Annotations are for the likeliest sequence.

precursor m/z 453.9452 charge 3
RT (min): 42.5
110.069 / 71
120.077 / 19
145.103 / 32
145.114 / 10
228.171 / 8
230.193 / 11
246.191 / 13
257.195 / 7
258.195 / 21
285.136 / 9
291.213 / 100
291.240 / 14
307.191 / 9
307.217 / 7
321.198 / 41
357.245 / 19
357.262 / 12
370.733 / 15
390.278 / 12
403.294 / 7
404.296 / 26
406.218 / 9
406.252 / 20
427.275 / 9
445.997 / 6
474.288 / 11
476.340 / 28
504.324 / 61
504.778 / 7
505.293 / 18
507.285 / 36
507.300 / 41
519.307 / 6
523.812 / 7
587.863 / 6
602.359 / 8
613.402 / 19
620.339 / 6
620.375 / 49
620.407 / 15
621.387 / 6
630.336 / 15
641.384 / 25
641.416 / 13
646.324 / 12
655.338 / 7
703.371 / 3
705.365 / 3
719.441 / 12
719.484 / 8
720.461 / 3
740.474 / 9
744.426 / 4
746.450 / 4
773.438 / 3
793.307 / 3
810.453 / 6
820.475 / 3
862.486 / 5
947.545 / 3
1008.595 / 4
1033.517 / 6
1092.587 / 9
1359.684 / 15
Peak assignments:
291.213 → y1
507.285 → y3
620.375 → y4
719.441 → y5
258.195 → b1
357.262 → b2
504.324 → b3
641.384 → b4
321.198 → b4^2
370.733 → b5^2
427.275 → b6^2
602.359 → y4-H2O
476.340 → a3
285.136 → internal FH
110.069 → imm(H)
Top hit: [iTRAQ4plex]-IVFHVITDK[iTRAQ4plex] (confidence 99%)
Matched intensity: 49%
Bonds covered: 7 of 8
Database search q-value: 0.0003
Precursor neutral mass: 1358.814 Da
Residues the ladder does not order: T7-D8

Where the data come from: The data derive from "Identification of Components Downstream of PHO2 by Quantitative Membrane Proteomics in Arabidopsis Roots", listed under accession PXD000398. Biological source: Arabidopsis thaliana. The study searched for proteins downstream of the ubiquitin-conjugating enzyme PHO2 in Arabidopsis roots. It used iTRAQ-labelled quantitative membrane proteomics, comparing wild type and the pho2 mutant under two phosphate growth conditions, with SCX-fractionated replicate sets. Recorded for this sample: material: root; fraction: SCX fraction 48. The proteins underwent trypsin digestion. The data come from TripleTOF 5600.